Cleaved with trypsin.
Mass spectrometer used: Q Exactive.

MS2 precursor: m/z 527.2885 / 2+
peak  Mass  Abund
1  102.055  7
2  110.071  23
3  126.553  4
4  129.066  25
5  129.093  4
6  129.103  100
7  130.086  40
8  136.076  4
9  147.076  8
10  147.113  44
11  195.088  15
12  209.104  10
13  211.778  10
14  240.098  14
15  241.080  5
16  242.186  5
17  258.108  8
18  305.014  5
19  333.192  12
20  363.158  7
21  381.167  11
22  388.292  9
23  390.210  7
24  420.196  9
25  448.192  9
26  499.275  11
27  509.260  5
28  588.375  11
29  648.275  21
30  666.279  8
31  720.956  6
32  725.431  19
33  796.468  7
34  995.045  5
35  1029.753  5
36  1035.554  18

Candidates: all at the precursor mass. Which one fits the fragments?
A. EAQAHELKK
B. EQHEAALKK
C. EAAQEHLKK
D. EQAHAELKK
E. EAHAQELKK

EQAHAELKK, listed as D. Matched ions (b and y): 4 for A, 5 for B, 3 for C, 7 for D and 3 for E.

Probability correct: 99%
Fragment assignments:
a1 102.055
Imm-H 110.071
y1-H2O 129.103
y1-NH3 130.086
y1 147.113
int AH 209.104
b2-H2O 240.098
b2-NH3 241.080
int LK 242.186
b2 258.108
y3 388.292
b4-H2O 448.192
y5 588.375
b6-H2O 648.275
b6 666.279
y6 725.431
y7 796.468